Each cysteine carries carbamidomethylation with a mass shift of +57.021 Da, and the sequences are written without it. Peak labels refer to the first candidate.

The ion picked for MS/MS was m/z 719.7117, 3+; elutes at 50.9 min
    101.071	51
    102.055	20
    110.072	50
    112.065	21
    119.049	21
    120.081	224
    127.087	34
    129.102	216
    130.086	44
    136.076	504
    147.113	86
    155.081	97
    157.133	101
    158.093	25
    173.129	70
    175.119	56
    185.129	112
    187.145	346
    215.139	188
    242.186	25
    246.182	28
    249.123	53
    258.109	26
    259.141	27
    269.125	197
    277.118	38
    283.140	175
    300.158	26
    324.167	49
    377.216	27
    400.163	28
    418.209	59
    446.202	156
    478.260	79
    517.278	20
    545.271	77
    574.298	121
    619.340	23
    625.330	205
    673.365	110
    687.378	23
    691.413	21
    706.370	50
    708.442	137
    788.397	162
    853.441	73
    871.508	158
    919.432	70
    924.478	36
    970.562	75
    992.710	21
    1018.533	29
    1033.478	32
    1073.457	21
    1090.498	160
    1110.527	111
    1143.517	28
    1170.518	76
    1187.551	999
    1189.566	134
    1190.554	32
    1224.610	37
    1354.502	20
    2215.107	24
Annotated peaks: [(101.071, "imm Q"), (120.081, "imm F"), (127.087, "int(PG-CO)"), (136.076, "imm Y"), (155.081, "int(PG)"), (157.133, "a2"), (158.093, "y1-NH3"), (175.119, "y1"), (185.129, "b2"), (242.186, "int(IK)"), (249.123, "int(FT)"), (259.141, "y2-NH3"), (269.125, "int(PGN)"), (283.140, "int(PGQ)"), (377.216, "y3"), (400.163, "int(PGNM)"), (446.202, "int(PGQY)"), (478.260, "y4"), (545.271, "int(PGQYV)"), (625.330, "y5"), (691.413, "b7-NH3"), (708.442, "b7"), (788.397, "y6"), (871.508, "b8"), (919.432, "y7"), (970.562, "b9"), (1033.478, "y8"), (1073.457, "y9-NH3"), (1090.498, "y9"), (1170.518, "y10-NH3"), (1187.551, "y10")]
Candidate peptides:
* IAIKPGQYVPGNMYFTTTR (very strong, 99%)
Modified residues: none | Formula: C99H153N25O27S | Error: +2.0 ppm | Share of listed intensity explained: 66% | Cleavages seen: 12 of 18 | Protein match: Tyrosine phenol-lyase (tpl, S6A8K6) | Precursor neutral mass: 2156.113 Da | Residues the ladder does not order: I1-A2, I3-Q7
Probable co-eluting peptide: TLIDAAFSSGASAVK, 2+, precursor 719.38. Ions: y1 147.113, b2 215.139, y2 246.182, y7 619.340, y8 706.370, y9 853.441, y10 924.478

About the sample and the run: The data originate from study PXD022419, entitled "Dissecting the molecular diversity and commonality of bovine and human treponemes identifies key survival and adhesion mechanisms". Peptides were generated by digestion with trypsin. MS/MS acquired on Q Exactive.